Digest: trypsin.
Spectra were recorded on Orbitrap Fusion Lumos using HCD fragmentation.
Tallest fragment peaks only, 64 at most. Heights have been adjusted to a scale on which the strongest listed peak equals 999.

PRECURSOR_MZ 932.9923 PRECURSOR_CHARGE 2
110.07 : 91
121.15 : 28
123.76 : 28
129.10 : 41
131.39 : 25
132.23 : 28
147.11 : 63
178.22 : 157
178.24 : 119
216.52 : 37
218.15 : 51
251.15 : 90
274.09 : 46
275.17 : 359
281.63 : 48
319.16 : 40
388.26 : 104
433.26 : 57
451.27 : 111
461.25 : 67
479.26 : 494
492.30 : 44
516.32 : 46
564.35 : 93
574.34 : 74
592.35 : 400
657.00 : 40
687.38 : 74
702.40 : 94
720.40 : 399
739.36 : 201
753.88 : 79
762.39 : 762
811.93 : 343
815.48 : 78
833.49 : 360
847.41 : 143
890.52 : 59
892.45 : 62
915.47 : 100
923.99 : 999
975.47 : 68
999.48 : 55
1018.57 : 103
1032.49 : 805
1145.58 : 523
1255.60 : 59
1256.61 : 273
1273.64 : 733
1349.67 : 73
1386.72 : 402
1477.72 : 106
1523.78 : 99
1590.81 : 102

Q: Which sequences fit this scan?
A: EIVHIQIGQC(cam)GNQIGAK
Posterior probability: 99%
Other candidates: none found

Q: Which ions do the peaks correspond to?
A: y1 (147.11) | y2 (218.15) | y3 (275.17) | y4 (388.26) | y5 (516.32) | y7 (687.38) | y8 (847.41) | y9 (975.47) | y10 (1032.49) | y11 (1145.58) | y12 (1273.64) | y13 (1386.72) | y14 (1523.78) | y14^2+ (762.39) | y15^2+ (811.93) | b4 (479.26) | b5 (592.35) | b6 (720.40) | b7 (833.49) | b8 (890.52) | b9 (1018.57) | b12 (1349.67) | b13 (1477.72) | b13^2+ (739.36) | b14 (1590.81) | y1-H2O (129.10) | y12-NH3 (1256.61) | y14-NH3^2+ (753.88) | b4-H2O (461.25) | b5-H2O (574.34) | b6-H2O (702.40) | b7-H2O (815.48) | a4 (451.27) | a5 (564.35) | precursor-H2O^2+ (923.99) | int HI (251.15) | int HIQI (492.30) | immonium H (110.07)

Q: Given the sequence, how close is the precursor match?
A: Referenced to the computed m/z of 932.9885, the error is +4.0 ppm.

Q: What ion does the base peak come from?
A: The ion precursor-H2O^2+ accounts for m/z 923.99: the whole peptide after loss of water.